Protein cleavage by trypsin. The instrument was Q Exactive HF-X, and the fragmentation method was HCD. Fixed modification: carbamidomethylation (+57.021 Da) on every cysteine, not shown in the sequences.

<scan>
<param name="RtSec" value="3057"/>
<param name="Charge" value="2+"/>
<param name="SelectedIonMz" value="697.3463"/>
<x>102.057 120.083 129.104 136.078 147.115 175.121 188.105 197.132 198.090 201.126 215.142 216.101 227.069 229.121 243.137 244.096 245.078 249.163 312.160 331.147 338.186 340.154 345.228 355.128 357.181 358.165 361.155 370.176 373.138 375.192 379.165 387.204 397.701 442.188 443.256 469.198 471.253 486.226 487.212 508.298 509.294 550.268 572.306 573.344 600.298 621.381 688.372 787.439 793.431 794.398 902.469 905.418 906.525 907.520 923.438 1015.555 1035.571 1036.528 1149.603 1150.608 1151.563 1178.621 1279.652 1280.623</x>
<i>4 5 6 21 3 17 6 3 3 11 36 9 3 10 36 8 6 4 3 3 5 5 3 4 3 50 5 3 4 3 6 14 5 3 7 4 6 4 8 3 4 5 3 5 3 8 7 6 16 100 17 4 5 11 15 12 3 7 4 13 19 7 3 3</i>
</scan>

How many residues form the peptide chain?
It contains 11 residues.

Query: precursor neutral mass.
The calculation (m/z − 1.00728) × 2 returns 1392.678 Da.

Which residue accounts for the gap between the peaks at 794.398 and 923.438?
Gap 129.040: glutamate (E), residue mass 129.043.

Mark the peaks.
175.121 y1 | 387.204 y3 | 550.268 y4 | 794.398 y6 | 397.701 y6^2 | 923.438 y7 | 1036.528 y8 | 1151.563 y9 | 243.137 b2 | 358.165 b3 | 471.253 b4 | 600.298 b5 | 370.176 y3-17 | 340.154 b3-18 | 215.142 a2 | 443.256 a4 | 201.126 DL-28 internal | 227.069 ED-18 internal | 229.121 DL internal | 245.078 ED internal | 487.212 EDLE internal | 102.057 imm. E | 120.083 imm. F | 136.078 imm. Y

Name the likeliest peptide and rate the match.
LEDLEPFYPDR, 99%
Likely interfering peptide: IEDQLGDLAVYR, charge 2, m/z 696.37; its peaks: 338.186 y2 | 486.226 b4 | 508.298 y4 | 621.381 y5 | 793.431 y7 | 1149.603 y10